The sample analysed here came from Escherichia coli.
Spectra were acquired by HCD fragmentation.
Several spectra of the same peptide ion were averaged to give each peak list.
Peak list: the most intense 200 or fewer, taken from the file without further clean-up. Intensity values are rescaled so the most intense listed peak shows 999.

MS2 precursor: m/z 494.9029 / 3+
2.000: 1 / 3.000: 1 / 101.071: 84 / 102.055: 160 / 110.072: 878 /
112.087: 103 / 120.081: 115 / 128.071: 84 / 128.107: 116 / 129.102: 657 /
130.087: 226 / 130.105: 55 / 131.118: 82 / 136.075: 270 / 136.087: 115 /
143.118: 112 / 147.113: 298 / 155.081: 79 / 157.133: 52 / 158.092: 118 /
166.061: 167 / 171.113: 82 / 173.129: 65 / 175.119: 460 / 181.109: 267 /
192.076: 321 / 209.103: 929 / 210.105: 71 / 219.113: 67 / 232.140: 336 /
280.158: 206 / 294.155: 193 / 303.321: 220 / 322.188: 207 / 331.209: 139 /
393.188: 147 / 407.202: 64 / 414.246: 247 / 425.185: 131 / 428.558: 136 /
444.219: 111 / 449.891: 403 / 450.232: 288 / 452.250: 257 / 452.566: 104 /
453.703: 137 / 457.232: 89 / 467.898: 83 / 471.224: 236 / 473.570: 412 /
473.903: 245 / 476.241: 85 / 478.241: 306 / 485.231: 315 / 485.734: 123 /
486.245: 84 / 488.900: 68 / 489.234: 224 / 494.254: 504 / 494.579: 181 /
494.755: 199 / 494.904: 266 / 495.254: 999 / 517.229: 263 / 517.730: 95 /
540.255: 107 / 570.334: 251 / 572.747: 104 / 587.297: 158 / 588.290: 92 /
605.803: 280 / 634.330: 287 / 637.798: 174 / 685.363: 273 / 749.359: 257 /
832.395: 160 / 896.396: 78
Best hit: AHLQHM[Oxidation]DGVM[Oxidation]VGR
Posterior probability: 99%
Mods: oxidation on M6 and oxidation on M10; Bonds covered: 12 of 12; From protein: tRNA-dihydrouridine(20/20a) synthase (dusA, P32695); Species: Escherichia coli; Residues the ladder does not order: none
Interpreted peaks: y1 = 175.12 | y2 = 232.14 | y3 = 331.21 | y4 = 478.24 | y6 = 634.33 | y7 = 749.36 | y8 = 896.40 | y9++ = 517.23 | y11++ = 637.80 | y12+++ = 471.22 | b2 = 209.10 | b3 = 322.19 | b5 = 587.30 | b5++ = 294.16 | b7++ = 425.19 | b8++ = 453.70 | y1-NH3 = 158.09 | y4-CH4SO = 414.25 | y6-CH4SO = 570.33 | y7-CH4SO = 685.36 | y8-CH4SO = 832.40 | y9-CH4SO++ = 485.23 | y10-NH3++ = 572.75 | y11-CH4SO++ = 605.80 | a2 = 181.11 | precursor-CH4SO+++ = 473.57 | precursor-H2O+++ = 488.90 | precursor-NH3+++ = 489.23 | precursor+++ = 494.90 | imm. Q = 101.07 | imm. H = 110.07 | imm. R-NH3 = 112.09 | b2 M+1 = 210.11 | precursor-CH4SO+++ M+1 = 473.90 | y9-CH4SO++ M+1 = 485.73 | y9++ M+1 = 517.73 | b5 M+1 = 588.29